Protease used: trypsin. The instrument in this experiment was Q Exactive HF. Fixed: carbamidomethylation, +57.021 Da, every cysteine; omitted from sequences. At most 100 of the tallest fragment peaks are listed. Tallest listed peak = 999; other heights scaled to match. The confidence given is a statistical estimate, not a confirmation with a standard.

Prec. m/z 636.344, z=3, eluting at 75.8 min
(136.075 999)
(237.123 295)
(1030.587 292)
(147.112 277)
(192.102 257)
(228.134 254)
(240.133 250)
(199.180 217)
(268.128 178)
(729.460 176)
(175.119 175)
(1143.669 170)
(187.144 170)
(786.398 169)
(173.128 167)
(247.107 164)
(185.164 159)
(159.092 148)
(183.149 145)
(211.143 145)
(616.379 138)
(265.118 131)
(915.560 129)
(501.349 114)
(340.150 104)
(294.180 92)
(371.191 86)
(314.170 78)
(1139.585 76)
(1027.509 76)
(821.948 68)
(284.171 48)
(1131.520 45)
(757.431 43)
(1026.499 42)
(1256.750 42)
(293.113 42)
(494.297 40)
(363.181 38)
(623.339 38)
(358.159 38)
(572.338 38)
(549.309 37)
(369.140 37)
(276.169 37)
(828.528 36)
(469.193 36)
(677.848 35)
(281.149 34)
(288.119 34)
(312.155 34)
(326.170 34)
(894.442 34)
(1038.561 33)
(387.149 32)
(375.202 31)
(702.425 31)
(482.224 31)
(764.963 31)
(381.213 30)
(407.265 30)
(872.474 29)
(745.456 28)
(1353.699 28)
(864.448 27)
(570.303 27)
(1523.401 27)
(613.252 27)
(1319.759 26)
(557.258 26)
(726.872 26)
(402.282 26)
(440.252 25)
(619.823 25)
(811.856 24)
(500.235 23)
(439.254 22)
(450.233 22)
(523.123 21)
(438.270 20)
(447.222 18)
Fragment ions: 147.112: y1 | 402.282: y3 | 501.349: y4 | 616.379: y5 | 729.460: y6 | 828.528: y7 | 915.560: y8 | 1030.587: y9 | 1143.669: y10 | 572.338: y10(2+) | 1256.750: y11 | 757.431: y14(2+) | 821.948: y15(2+) | 872.474: y16(2+) | 265.118: b2 | 247.107: b2-H2O | 237.123: a2 | 288.119: int(TEG) | 314.170: int(AEL) | 371.191: int(GAEL) | 387.149: int(EGAE) | 136.075: immonium Y
Sequences that fit:
1. YTEGAELIDSVLDVVRK, almost certain, 99%
Modifications: none; Elemental formula: C84H139N21O29; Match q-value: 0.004; Cleavage: one end was not made by the enzyme